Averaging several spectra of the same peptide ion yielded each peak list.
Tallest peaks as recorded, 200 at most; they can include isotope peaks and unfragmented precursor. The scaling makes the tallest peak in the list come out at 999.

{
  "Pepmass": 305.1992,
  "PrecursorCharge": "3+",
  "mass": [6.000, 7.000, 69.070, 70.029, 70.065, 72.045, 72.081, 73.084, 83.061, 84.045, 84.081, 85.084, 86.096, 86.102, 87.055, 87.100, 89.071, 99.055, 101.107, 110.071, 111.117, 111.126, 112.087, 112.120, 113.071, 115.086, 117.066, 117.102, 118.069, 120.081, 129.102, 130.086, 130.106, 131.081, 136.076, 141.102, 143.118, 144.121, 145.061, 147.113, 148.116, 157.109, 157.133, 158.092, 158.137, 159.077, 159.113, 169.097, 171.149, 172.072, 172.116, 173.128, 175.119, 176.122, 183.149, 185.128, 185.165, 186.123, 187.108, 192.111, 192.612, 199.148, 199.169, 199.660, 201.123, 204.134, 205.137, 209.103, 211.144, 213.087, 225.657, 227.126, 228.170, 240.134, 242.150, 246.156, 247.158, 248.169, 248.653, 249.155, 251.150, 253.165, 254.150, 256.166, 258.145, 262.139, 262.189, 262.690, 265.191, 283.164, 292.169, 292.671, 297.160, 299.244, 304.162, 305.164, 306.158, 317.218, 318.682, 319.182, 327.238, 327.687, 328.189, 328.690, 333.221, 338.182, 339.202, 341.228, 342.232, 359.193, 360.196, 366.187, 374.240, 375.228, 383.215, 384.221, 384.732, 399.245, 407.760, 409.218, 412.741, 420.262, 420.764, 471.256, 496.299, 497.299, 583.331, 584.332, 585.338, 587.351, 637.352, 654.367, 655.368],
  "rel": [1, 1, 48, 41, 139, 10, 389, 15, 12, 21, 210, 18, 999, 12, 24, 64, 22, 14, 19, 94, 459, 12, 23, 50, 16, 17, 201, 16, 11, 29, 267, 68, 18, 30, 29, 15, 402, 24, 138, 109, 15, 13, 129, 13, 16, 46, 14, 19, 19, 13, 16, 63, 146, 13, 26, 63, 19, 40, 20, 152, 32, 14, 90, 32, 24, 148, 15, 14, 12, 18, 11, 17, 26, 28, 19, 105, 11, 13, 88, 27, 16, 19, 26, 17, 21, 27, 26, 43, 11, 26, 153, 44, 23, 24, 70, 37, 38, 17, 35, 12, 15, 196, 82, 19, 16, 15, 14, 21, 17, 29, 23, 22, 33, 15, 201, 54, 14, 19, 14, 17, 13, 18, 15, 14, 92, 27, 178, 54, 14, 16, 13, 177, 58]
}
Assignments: 72.081 is imm(V), 73.084 is imm(V) isotope, 84.081 is imm(K-NH3), 85.084 is imm(K-NH3) isotope, 86.096 is imm(L/I), 87.055 is imm(N), 87.100 is imm(L/I) isotope, 101.107 is imm(K), 129.102 is y1-H2O, 130.086 is y1-NH3, 130.106 is y1-H2O isotope, 147.113 is y1, 148.116 is y1 isotope, 159.113 is y3^2, 186.123 is y2-H2O, 187.108 is y2-NH3, 204.134 is y2, 205.137 is y2 isotope, 211.144 is b2-NH3, 228.170 is b2, 299.244 is a3, 317.218 is y3, 327.238 is b3, 374.240 is y4, 384.221 is int(VNGL), 399.245 is y8-NH3^2, 407.760 is y8^2, 471.256 is y5-NH3, 587.351 is y6
Assignment: VKVVNGLGK [99%]
Monoisotopic mass: 912.5757 Da; Matched intensity: 34%; Cleavages seen: 7 of 8; Taxon: Escherichia coli; Order not fixed by the main ion series: V4-N5

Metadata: This one is from Escherichia coli. Peptide fragmentation: HCD.